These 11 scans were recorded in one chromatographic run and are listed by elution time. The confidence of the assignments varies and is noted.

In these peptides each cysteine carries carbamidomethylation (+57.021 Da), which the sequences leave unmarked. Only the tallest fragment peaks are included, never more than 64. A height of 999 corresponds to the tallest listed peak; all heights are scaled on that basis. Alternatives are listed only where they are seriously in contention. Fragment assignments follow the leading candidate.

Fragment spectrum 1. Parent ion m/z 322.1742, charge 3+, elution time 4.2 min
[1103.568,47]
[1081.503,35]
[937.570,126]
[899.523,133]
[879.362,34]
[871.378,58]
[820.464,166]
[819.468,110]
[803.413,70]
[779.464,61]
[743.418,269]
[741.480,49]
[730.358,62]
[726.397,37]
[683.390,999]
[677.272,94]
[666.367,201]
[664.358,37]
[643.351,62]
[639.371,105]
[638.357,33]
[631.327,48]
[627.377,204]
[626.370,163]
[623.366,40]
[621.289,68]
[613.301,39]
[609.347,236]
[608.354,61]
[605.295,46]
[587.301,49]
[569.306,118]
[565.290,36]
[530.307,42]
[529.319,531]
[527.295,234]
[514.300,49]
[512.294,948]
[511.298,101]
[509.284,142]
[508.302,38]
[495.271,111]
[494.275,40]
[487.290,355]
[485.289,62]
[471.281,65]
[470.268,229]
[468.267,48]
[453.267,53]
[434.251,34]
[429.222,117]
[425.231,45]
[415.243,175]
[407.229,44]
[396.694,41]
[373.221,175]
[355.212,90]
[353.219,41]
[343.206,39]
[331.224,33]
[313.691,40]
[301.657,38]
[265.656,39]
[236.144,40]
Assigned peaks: {"y2 +RR": 331.224, "y4 +PT": 529.319, "y5 +P": 626.370, "y5++": 313.691, "y6 +G": 683.390, "y7 +H": 820.464, "y3-NH3": 415.243, "y4-NH3": 512.294, "y5-H2O": 608.354, "y5-NH3": 609.347, "y6-NH3": 666.367, "y7-NH3": 803.413}
First choice: GSHGPPTRR, probability 99%
Backbone bonds with an ion: 5 of 8 | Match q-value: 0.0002 | Species: Mus musculus | Neutral mass: 963.501 Da | Residues the ladder does not order: G1-S2, P6-T7

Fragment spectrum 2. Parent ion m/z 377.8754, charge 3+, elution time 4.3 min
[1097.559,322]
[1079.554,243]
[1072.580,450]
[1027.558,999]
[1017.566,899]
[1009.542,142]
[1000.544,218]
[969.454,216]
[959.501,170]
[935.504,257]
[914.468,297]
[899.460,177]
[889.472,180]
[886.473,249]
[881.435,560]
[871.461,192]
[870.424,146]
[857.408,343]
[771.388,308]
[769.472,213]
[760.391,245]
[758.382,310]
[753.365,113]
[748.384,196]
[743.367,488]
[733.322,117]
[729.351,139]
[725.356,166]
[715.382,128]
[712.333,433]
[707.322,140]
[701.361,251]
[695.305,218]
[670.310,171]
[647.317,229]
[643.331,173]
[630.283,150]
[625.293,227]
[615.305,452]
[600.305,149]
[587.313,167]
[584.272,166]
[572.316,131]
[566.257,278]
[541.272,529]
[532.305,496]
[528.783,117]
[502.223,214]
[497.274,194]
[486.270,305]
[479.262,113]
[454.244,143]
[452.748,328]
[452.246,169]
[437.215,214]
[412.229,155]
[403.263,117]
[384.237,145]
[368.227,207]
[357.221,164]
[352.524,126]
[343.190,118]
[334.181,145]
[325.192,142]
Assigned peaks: {"y3 +QKK": 403.263, "y4 +E": 532.305, "y6 +SE": 748.384, "y7++ +R": 452.748, "y8 +L": 1017.566, "b3 +NLR": 384.237, "b5 +SE": 600.305, "b6 +E": 729.351, "b7 +Q": 857.408, "y5-H2O": 643.331, "y7-H2O": 886.473, "y8-NH3": 1000.544, "b4-NH3": 454.244, "b6-NH3": 712.333, "a5": 572.316, "internal LRS": 357.221, "internal RSEE": 502.223}
First choice: NLRSEEQKK, probability 99%
Backbone bonds with an ion: 6 of 8 | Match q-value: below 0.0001 | Species: Mus musculus | Neutral mass: 1130.604 Da | Residues the ladder does not order: S4-E5

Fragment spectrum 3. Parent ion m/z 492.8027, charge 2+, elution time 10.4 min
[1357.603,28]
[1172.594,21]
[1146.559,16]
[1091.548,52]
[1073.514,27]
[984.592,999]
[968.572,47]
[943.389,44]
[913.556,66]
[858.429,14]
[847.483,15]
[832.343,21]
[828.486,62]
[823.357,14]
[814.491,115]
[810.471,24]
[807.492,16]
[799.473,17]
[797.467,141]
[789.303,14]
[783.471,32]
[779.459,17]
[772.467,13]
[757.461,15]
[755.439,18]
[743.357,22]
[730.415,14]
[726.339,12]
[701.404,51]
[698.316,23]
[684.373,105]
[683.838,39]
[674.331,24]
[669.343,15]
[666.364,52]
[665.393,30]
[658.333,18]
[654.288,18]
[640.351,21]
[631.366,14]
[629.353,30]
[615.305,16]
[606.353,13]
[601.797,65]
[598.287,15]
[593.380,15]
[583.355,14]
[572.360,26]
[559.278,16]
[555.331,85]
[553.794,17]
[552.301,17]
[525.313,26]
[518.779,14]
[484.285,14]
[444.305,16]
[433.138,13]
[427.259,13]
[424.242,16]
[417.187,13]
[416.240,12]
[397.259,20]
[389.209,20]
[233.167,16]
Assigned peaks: {"y3 +LRR": 444.305, "y4 +Q": 572.360, "y5 +E": 701.404, "y6 +L": 814.491, "y7 +V": 913.556, "b7": 810.471, "y4-NH3": 555.331, "y5-NH3": 684.373, "y6-NH3": 797.467, "parent-NH3++": 484.285, "parent": 984.592}
First choice: AVLEQLRR, probability 99%
Backbone bonds with an ion: 6 of 7 | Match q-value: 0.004 | Species: Mus musculus | Neutral mass: 983.591 Da | Residues the ladder does not order: L6-R7

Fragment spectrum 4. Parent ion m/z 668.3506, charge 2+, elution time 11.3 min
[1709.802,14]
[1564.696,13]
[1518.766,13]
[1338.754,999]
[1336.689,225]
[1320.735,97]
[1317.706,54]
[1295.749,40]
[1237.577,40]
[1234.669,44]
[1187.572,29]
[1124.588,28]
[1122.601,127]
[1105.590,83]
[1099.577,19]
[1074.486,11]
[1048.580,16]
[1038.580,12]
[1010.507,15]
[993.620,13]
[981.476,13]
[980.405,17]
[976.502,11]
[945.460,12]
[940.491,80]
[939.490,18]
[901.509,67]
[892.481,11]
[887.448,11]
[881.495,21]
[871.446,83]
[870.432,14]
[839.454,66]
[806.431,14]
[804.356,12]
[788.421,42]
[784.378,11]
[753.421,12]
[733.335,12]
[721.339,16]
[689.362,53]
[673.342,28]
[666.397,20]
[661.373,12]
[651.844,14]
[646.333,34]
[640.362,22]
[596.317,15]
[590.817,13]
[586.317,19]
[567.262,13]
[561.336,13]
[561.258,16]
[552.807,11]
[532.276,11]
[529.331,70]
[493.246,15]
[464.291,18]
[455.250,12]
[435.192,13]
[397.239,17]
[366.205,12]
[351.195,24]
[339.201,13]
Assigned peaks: {"y4": 561.258, "y5 +K": 689.362, "y6 +V": 788.421, "y7 +L": 901.509, "y8 +F": 1048.580, "y9 +G": 1105.590, "b4": 435.192, "b8-NH3": 887.448}
First choice: TEGFLVKEEQR, probability 90%
Backbone bonds with an ion: 6 of 10 | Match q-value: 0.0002 | Species: Mus musculus | Neutral mass: 1334.687 Da | Residues the ladder does not order: T1-E2, E8-R11

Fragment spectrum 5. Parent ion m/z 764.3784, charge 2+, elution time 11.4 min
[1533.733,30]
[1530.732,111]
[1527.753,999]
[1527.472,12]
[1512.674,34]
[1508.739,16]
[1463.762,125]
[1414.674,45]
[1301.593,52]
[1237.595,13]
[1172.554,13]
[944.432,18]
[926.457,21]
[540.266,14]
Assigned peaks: {"y4": 540.266, "y7 +M(ox)EK": 944.432, "y9 +EV": 1172.554, "y10 +E": 1301.593, "y11 +L": 1414.674, "y10-CH4SO": 1237.595, "parent": 1527.753}
First choice: ILEEVM(ox)EKETYK, probability 90%
Backbone bonds with an ion: 5 of 11 | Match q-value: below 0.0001 | Species: Mus musculus | Neutral mass: 1526.742 Da | Residues the ladder does not order: E4-V5, M6-K8, E9-K12

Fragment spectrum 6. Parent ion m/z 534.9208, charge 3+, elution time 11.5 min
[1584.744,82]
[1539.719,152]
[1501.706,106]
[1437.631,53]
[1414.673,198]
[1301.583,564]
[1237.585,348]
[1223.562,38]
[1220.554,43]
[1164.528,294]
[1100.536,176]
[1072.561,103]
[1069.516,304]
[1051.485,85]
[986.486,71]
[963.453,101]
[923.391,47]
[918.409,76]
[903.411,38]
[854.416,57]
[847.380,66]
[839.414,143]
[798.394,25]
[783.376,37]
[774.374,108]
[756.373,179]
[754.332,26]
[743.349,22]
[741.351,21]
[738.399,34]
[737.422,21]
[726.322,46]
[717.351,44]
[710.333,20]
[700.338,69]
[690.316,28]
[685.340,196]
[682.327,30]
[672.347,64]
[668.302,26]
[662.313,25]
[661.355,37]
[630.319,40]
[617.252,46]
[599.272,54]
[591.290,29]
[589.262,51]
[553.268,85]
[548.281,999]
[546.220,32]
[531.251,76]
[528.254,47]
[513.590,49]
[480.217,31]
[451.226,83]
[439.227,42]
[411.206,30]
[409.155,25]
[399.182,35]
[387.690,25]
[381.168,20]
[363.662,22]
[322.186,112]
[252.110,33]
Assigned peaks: {"y2 +FR": 322.186, "y3 +E": 451.226, "y4 +P": 548.281, "y5 +H": 685.340, "y6 +A": 756.373, "y7 +M(ox)": 903.411, "y9 +NF": 1164.528, "y10 +H": 1301.583, "y11 +I": 1414.673, "y12 +S": 1501.706, "b4": 439.227, "b5 +N": 553.268, "b6 +F": 700.338, "b7 +M(ox)": 847.380, "b8 +A": 918.409, "y4-NH3": 531.251, "y5-NH3": 668.302, "y7-CH4SO": 839.414, "y8-CH4SO": 986.486, "y10-CH4SO": 1237.585, "b6-H2O": 682.327, "b7-CH4SO": 783.376, "b8-CH4SO": 854.416, "a6": 672.347, "parent-CH4SO+++": 513.590, "internal HN": 252.110, "internal NFM(ox)": 409.155}
First choice: TSIHNFM(ox)AHPEFR, probability 99%
Backbone bonds with an ion: 11 of 12 | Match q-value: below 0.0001 | Species: Mus musculus | Neutral mass: 1601.741 Da | Residues the ladder does not order: F12-R13

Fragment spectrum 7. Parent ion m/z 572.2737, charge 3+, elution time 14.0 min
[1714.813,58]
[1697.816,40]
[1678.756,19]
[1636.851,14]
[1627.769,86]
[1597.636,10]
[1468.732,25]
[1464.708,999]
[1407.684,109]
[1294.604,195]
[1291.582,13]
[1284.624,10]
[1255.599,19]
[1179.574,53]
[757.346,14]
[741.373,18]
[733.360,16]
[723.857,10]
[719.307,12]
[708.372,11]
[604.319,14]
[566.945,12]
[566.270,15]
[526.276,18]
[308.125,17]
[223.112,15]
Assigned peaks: {"y5": 708.372, "y9": 1179.574, "y10 +D": 1294.604, "y11 +I": 1407.684, "y12 +G": 1464.708, "y13 +Y": 1627.769, "b3 +SYG": 308.125, "y12-H2O++": 723.857, "parent-H2O+++": 566.270, "parent": 1714.813}
First choice: SYGIDEARDYEIQR, probability 90%
Backbone bonds with an ion: 6 of 13 | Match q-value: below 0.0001 | Neutral mass: 1713.799 Da | Residues the ladder does not order: E6-D9, Y10-R14

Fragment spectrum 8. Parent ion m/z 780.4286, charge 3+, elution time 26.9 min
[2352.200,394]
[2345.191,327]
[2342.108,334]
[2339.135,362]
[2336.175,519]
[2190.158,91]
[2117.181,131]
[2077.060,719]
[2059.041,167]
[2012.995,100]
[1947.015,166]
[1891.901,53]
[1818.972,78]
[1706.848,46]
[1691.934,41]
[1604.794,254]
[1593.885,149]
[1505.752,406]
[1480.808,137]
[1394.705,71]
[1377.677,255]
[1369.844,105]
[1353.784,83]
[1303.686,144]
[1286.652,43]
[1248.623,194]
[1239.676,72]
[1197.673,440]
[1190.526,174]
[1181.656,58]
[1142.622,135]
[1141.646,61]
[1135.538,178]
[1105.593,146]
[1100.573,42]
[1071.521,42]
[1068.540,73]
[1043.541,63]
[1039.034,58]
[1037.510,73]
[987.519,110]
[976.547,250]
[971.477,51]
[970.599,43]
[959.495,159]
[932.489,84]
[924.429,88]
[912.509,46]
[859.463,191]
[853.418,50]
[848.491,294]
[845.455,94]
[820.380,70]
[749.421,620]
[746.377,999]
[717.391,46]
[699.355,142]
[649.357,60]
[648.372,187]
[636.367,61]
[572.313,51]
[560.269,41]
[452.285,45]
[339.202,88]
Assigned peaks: {"y7": 746.377, "y8 +I": 859.463, "y9 +Q": 987.519, "y11 +PI": 1197.673, "b6": 717.391, "b7 +Q": 845.455, "b8 +S": 932.489, "b10 +PL": 1142.622, "b11 +P": 1239.676, "b13 +IQ": 1480.808, "b14 +I": 1593.885, "internal PIQ": 339.202, "internal LPIQ": 452.285, "internal PIQIPS": 636.367}
First choice: VTIQQFQSPLPIQIPSSQATR, probability 90%
Backbone bonds with an ion: 8 of 20 | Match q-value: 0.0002 | Species: Mus musculus | Neutral mass: 2338.264 Da | Residues the ladder does not order: V1-F6, P9-L10, P15-R21

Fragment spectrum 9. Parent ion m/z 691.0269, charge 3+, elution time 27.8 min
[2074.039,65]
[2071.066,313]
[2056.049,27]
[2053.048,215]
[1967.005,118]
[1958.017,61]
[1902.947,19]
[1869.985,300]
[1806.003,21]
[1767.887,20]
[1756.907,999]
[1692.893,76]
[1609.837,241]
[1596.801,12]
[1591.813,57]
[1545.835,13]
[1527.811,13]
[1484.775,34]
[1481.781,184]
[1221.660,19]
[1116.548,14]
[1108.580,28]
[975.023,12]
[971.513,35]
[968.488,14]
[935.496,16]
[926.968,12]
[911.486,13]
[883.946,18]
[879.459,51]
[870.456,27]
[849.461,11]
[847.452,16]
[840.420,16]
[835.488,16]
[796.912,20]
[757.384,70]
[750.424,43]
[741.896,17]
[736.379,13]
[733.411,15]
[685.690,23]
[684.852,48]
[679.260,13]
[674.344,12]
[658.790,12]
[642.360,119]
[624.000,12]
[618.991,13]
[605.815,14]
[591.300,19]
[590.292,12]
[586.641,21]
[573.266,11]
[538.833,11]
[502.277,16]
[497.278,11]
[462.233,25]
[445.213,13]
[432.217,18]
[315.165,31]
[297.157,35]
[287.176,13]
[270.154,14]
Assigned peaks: {"y4": 432.217, "y6 +PL": 642.360, "y7 +D": 757.384, "y8 +L": 870.456, "y9 +T": 971.513, "y10 +H": 1108.580, "y11 +I": 1221.660, "y12++ +M(ox)": 684.852, "y13 +L": 1481.781, "y14 +Q": 1609.837, "y15 +F": 1756.907, "y16 +I": 1869.985, "y16++": 935.496, "y16+++": 624.000, "b3 +NSI": 315.165, "b4 +F": 462.233, "b5 +Q": 590.292, "y14-CH4SO": 1545.835, "y14-H2O": 1591.813, "y14-NH3++": 796.912, "b3-H2O": 297.157, "b4-NH3": 445.213, "b5-NH3": 573.266, "b15-H2O": 1692.893, "a3": 287.176, "parent": 2071.066}
First choice: NSIFQLM(ox)IHTLDPLAEGR, probability 99%
Backbone bonds with an ion: 12 of 17 | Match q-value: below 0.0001 | Neutral mass: 2070.059 Da | Residues the ladder does not order: N1-S2, P13-L14, A15-R18

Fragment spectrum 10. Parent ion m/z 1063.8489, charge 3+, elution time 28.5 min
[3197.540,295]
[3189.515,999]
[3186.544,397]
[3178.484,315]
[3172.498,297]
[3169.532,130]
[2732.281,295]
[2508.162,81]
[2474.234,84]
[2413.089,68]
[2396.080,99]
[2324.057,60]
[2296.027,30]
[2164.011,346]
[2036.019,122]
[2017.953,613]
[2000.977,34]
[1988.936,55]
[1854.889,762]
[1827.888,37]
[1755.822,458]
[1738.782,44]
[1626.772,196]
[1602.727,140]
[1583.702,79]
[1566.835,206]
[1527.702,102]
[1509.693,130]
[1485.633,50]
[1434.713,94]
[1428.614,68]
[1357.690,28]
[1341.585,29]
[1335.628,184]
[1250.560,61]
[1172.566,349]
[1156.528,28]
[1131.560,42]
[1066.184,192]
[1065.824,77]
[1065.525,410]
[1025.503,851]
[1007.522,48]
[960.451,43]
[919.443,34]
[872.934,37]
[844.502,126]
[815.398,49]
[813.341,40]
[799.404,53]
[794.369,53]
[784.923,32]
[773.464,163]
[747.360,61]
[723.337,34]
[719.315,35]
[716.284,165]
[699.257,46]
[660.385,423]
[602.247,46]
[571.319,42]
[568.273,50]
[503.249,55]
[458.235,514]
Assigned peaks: {"y4": 458.235, "y5 +I": 571.319, "y7 +NN": 799.404, "y9 +PE": 1025.503, "y10 +F": 1172.566, "y11 +Y": 1335.628, "y12 +V": 1434.713, "y22": 2474.234, "b6": 602.247, "b7 +N": 716.284, "b8 +P": 813.341, "b11 +PVF": 1156.528, "b15": 1527.702, "b16 +V": 1626.772, "b17 +E": 1755.822, "b18 +V": 1854.889, "b19 +Y": 2017.953, "b25": 2732.281, "y15-NH3++": 872.934, "y19-NH3": 2164.011, "y20-H2O++": 1131.560, "b7-NH3": 699.257, "b15-H2O": 1509.693, "b17-NH3": 1738.782, "parent": 3189.515, "internal PENNI": 568.273}
First choice: VGDTNDNPPVFGQSVVEVYFPENNIPGER, probability 99%
Backbone bonds with an ion: 13 of 28 | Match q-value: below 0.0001 | Species: Mus musculus | Neutral mass: 3188.525 Da | Residues the ladder does not order: V1-D6, P9-F11, G12-V15, P21-E22, P26-R29

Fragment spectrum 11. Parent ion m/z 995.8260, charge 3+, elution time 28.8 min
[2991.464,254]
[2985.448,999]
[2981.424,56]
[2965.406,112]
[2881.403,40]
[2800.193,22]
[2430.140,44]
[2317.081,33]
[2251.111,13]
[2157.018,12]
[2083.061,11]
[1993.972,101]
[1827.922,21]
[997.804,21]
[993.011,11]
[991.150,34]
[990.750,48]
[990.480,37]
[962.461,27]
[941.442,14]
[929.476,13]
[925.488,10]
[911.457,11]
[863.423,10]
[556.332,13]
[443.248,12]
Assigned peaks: {"y18": 2157.018, "y19 +C": 2317.081, "y20 +L": 2430.140, "b4": 443.248, "b5 +L": 556.332, "parent": 2985.448}
First choice: LESLLLCTLNDREISM(ox)EDEATTLFR, probability 60%
Neutral mass: 2984.456 Da

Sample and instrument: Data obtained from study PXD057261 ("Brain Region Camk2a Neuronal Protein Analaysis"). The material is from Mus musculus. Camk2a+ excitatory neurons in mice were labelled in vivo with a cell-type-specific BONCAT tool (mutant PheRS expressed under Camk2a-Cre), brain regions were dissected, and labelled nascent proteins were enriched and analysed by LC-MS. These runs compare cortex from a BONCAT transgenic mouse with a wild-type background control to identify labelled neuronal proteins. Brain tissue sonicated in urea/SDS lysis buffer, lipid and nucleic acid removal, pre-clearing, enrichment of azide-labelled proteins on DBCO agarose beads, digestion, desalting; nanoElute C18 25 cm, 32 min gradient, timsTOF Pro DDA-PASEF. The sample: extract: BONCAT-labelled protein enrichment (DBCO beads). The enzyme used for digestion was trypsin. Note that the instrument was timsTOF Pro.